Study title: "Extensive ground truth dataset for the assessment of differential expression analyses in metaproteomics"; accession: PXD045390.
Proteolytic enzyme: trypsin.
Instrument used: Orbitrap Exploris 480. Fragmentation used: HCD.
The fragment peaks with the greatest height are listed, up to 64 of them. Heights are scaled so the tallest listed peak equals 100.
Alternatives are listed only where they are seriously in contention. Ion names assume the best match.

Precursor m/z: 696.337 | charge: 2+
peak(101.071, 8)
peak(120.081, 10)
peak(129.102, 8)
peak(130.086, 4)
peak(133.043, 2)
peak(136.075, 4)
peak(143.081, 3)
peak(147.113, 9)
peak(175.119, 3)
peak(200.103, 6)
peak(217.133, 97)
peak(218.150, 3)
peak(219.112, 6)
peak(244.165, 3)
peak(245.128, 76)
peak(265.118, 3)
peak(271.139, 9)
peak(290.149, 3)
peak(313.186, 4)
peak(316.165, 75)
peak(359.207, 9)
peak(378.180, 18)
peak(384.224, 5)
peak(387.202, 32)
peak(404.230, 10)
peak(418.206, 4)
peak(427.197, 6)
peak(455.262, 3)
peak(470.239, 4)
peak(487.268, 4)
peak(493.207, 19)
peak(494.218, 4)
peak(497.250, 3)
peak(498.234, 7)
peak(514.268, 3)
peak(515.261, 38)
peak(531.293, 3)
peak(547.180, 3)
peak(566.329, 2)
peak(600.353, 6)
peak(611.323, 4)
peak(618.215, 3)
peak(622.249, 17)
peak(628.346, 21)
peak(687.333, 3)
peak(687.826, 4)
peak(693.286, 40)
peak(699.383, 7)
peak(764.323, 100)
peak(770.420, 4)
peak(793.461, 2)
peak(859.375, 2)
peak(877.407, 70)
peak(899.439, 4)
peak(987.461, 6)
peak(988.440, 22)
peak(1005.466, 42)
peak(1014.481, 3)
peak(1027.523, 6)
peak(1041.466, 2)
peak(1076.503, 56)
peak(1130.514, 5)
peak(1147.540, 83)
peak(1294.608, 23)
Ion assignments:
147.113	y1
218.150	y2
378.180	y3
493.207	y4
622.249	y5
693.286	y6
764.323	y7
877.407	y8
1005.466	y9
1076.503	y10
1147.540	y11
1294.608	y12
245.128	b2
316.165	b3
387.202	b4
515.261	b5
628.346	b6
699.383	b7
770.420	b8
1014.481	b10
129.102	y1-H2O
130.086	y1-NH3
987.461	y9-H2O
988.440	y9-NH3
1130.514	y11-NH3
497.250	b5-H2O
498.234	b5-NH3
611.323	b6-NH3
217.133	a2
359.207	a4
487.268	a5
600.353	a6
687.333	prec-H2O 2+
687.826	prec-NH3 2+
143.081	int. AA
200.103	int. AQ
219.112	int. FA
271.139	int. AAQ
290.149	int. FAA
313.186	int. AQI
384.224	int. AAQI
418.206	int. FAAQ
101.071	imm. Q
120.081	imm. F
133.043	imm. C(cam)
Interpretation: PFAAQIAAEDC[Carbamidomethyl]AK
Chance of being right: 0.99
Modifications: carbamidomethylation on C11
Cleavages seen: 12 of 12
Organism: Rhizobium johnstonii
Observed mass: 1390.659 Da